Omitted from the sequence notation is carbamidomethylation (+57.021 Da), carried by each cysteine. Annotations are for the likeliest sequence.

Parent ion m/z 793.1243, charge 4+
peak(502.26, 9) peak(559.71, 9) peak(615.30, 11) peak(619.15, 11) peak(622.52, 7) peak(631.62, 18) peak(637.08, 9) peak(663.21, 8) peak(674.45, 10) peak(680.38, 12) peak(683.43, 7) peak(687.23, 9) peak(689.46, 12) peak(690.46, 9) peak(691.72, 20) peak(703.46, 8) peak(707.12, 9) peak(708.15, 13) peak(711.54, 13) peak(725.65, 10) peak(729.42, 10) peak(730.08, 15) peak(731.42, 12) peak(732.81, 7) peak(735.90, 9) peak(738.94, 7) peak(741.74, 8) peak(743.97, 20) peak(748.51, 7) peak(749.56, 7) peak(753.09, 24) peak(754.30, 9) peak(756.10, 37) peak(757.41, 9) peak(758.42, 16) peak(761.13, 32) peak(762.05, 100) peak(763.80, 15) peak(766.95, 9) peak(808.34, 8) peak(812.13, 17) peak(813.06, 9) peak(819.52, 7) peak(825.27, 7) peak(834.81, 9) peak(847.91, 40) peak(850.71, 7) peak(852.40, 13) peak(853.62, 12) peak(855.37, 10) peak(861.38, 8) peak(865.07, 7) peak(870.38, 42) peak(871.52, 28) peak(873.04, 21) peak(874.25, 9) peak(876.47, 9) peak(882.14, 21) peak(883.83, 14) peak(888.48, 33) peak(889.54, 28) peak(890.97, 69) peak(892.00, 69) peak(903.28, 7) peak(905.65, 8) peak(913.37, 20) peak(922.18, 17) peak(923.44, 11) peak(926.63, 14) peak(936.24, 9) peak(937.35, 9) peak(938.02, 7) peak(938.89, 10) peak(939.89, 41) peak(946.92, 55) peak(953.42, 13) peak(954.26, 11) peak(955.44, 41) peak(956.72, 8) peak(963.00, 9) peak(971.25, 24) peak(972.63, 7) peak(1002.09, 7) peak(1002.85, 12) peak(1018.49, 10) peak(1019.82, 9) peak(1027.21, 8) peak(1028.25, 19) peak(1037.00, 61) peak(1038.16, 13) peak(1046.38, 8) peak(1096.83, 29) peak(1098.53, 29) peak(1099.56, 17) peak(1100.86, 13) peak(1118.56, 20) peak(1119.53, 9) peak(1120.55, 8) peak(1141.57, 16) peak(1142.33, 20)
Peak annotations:
- 748.51: y6
- 861.38: y7 +L
- 1118.56: y9 +PC
- 812.13: y13(2+)
- 847.91: y14(2+) +A
- 890.97: y15(2+) +S
- 955.44: y16(2+) +Q
- 1141.57: y19(2+) +PIY
- 615.30: b5
- 888.48: b8 +SSV
- 1098.53: b10 +PI
- 738.94: b13(2+) +YQS
- 825.27: b15(2+) +AT
- 870.38: b8-18 or y23-18(3+)
- 1099.56: b10 13C
- 1119.53: y9 13C
Ranking:
1. DQYHASSVPIYQSATFKQPCLEHMGKF | almost certain
Modified residues: only the fixed ones
Molecular formula: C142H209N37O42S2
Monoisotopic mass: 3168.4797 Da
Intensity explained: 22%
Bonds covered: 11 of 26
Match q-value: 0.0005
Taxon: Schizosaccharomyces pombe
Order taken from the database: D1-A5, S6-V8, P9-I10, F16-Q18, P19-C20, E22-F27

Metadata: Organism of origin: Schizosaccharomyces pombe OY26. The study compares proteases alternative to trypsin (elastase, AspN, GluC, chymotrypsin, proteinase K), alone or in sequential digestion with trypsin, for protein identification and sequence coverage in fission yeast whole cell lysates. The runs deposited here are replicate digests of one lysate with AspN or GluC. Sample details: strain: oy26; material: whole cell lysate; extract: in-gel digest with AspN. Enzyme used for proteolysis: Asp-N. Instrument: LTQ Orbitrap Elite, CID. Fragment m/z values are accurate only to about 0.5.